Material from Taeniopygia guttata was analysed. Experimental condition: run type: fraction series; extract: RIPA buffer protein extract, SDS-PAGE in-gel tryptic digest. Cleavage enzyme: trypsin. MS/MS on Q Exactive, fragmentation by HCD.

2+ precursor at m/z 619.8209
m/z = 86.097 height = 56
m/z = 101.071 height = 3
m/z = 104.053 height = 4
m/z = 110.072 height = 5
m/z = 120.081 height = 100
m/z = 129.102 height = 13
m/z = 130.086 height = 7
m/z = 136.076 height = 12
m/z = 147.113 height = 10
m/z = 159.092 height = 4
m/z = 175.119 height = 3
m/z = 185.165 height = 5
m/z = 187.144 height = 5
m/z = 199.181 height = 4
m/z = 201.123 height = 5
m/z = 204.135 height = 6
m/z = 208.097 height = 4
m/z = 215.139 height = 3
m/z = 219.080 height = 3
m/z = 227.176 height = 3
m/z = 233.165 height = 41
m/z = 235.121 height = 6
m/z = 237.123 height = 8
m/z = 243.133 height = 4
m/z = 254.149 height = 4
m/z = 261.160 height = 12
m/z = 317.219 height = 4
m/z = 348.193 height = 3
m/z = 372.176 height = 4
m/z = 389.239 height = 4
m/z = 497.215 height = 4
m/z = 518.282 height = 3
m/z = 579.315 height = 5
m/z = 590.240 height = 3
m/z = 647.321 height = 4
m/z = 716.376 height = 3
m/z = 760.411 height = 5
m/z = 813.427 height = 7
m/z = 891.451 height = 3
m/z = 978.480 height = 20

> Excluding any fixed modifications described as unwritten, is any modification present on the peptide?
Yes, it has deamidation on Q9.

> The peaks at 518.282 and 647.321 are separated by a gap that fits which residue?
The peaks are 129.039 apart, matching glutamate (E) with residue mass 129.043.

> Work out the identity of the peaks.
120.081 [F immonium]; 86.097 [L/I immonium]; 233.165 [a2]; 978.480 [y8]; 129.102 [y1-H2O]; 261.160 [b2]; 147.113 [y1]; 130.086 [y1-NH3]; 760.411 [y6]; 201.123 [internal LS]; 389.239 [y3]; 243.133 [internal LE]; 647.321 [y5]; 372.176 [internal LEE]; 104.053 [M immonium]; 348.193 [b3]; 215.139 [internal LE-CO]; 891.451 [y7]; 518.282 [y4]; 219.080 [internal SM]

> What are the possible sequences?
FLSMLEELQ(deam)K
Reliability: 98%
Lower-ranked matches: n/a

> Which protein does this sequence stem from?
Apolipoprotein A-I (B5G357), residues 252 to 261; it is shared, with other genes numbering 1.

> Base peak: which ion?
The ion at m/z 120.081 is F immonium, corresponding to the immonium ion of phenylalanine.